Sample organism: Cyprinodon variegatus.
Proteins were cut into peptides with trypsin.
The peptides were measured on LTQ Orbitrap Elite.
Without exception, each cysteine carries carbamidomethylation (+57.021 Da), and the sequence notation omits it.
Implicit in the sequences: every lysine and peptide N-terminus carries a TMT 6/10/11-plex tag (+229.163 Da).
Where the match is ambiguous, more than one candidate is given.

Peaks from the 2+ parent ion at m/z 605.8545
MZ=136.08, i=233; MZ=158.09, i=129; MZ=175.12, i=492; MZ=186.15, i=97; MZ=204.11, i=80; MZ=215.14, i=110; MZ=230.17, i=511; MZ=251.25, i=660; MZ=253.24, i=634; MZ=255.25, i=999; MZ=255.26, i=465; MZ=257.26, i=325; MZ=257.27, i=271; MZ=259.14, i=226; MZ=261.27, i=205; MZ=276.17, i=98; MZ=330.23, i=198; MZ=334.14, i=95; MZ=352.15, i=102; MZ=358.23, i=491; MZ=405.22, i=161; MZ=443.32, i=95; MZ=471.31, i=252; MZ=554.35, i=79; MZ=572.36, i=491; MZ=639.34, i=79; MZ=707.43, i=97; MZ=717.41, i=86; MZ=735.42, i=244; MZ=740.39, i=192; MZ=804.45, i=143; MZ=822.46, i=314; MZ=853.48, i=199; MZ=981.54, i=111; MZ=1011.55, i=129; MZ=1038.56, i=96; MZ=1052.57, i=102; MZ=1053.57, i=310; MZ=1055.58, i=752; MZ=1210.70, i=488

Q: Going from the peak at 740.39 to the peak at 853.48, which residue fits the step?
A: For a gap of 113.09, the match is leucine or isoleucine (L/I), with residue mass 113.08.

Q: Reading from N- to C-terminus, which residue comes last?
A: Arginine, R.

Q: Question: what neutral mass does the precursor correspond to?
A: 1209.694 Da, obtained as 2 × (m/z − 1.00728).

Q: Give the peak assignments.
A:
136.08 Y immonium
158.09 y(1)-NH3
175.12 y(1)
230.17 intact tag
259.14 y(2)-NH3
276.17 y(2)
330.23 a(1)
334.14 internal-TYS-H2O
352.15 internal-TYS
358.23 b(1)
443.32 a(2)
471.31 b(2)
554.35 b(3)-H2O
572.36 b(3)
639.34 y(5)
707.43 a(4)
717.41 b(4)-H2O
735.42 b(4)
740.39 y(6)
804.45 b(5)-H2O
822.46 b(5)
853.48 y(7)
1210.70 precursor

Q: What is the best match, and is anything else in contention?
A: QITYSLTR
ID confidence: 99%
Alternatives: n/a

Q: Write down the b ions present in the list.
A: b1, b2, b3, b4 and b5.

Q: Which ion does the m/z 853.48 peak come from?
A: m/z 853.48: y(7), the last 7 residues (ITYSLTR), charge 1+.